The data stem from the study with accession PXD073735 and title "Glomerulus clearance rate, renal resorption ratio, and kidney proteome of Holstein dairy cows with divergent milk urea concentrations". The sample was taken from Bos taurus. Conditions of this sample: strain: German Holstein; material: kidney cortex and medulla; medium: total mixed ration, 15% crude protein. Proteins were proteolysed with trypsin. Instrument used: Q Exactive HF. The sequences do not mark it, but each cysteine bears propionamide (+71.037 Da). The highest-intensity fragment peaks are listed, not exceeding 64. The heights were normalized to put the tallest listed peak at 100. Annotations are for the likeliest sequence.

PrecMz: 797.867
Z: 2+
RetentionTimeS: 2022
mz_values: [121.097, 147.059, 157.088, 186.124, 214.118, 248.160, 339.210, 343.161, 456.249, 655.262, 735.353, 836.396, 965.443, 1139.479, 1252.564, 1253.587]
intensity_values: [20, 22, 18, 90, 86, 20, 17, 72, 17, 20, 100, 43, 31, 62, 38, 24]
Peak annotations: y2 at 248.160; y7 at 735.353; y8 at 836.396; y9 at 965.443; y10 at 1139.479; y11 at 1252.564; b2 at 214.118; b3 at 343.161; b4 at 456.249; a2 at 186.124
Peptide matches:
* NVELCETPSTSDTK, 99%
Mods: only the fixed ones | Molecular formula: C64H107N17O28S | Bonds covered: 7 of 13 | From protein: UBX domain-containing protein 4 (UBXN4, Q3ZBU9) | Residues: 151-164 | Observed mass: 1593.719 Da | Order taken from the database: N1-V2, P8-D12, T13-K14